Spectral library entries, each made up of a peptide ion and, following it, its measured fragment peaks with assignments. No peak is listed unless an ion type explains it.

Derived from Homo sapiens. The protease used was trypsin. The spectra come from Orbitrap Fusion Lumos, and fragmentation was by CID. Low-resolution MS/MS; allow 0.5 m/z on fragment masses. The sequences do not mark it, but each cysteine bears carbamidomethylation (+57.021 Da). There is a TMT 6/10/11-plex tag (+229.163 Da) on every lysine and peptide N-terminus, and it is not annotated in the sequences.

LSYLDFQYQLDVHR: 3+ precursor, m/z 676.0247
#1 Mz 312.32 | rel 0.13 | ion y2
#2 Mz 411.35 | rel 0.23 | ion y3
#3 Mz 465.82 | rel 0.26 | ion y7^2+
#4 Mz 526.31 | rel 0.40 | ion y4
#5 Mz 527.38 | rel 0.13 | ion y4 iso1
#6 Mz 593.46 | rel 0.20 | ion b3
#7 Mz 603.61 | rel 0.48 | ion y9^2+
#8 Mz 630.65 | rel 0.48 | ion b8^2+
#9 Mz 639.42 | rel 0.64 | ion y5
#10 Mz 640.51 | rel 0.27 | ion y5 iso1
#11 Mz 661.02 | rel 0.24 | ion y10^2+
#12 Mz 694.71 | rel 0.33 | ion b9^2+
#13 Mz 706.49 | rel 0.30 | ion b4
#14 Mz 707.62 | rel 0.12 | ion b4 iso1
#15 Mz 717.48 | rel 0.10 | ion y11^2+
#16 Mz 767.39 | rel 0.46 | ion y6
#17 Mz 768.53 | rel 0.20 | ion y6 iso1
#18 Mz 821.45 | rel 1.00 | ion b5
#19 Mz 822.54 | rel 0.42 | ion b5 iso1
#20 Mz 926.73 | rel 0.38 | ion b13^2+
#21 Mz 930.40 | rel 0.42 | ion y7
#22 Mz 931.43 | rel 0.26 | ion y7 iso1
#23 Mz 968.46 | rel 0.17 | ion b6
#24 Mz 969.43 | rel 0.10 | ion b6 iso1
#25 Mz 1096.48 | rel 0.41 | ion b7
#26 Mz 1097.46 | rel 0.21 | ion b7 iso1
Probability correct: 99%